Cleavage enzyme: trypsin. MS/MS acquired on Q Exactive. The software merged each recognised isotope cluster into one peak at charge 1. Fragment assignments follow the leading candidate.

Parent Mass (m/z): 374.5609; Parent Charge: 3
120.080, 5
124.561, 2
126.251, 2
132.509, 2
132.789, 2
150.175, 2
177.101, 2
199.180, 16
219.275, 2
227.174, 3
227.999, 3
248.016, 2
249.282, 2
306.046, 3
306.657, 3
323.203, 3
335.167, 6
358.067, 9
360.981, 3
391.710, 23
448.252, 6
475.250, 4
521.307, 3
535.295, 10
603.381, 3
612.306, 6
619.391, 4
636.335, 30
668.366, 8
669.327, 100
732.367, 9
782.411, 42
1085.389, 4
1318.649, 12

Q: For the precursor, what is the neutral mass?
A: Taking the proton mass 1.00728 off the m/z and then multiplying by 3 gives 1120.661 Da.

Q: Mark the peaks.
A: 669.327 y(7)+; 782.411 y(8)+; 391.710 y(8)++; 199.180 a(2)+; 448.252 y(9)++; 612.306 y(6)+; 335.167 y(7)++; 475.250 y(5)+; 227.174 b(2)+; 306.657 y(6)++

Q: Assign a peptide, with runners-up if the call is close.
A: IILLGHSSGPK (secure, 99%)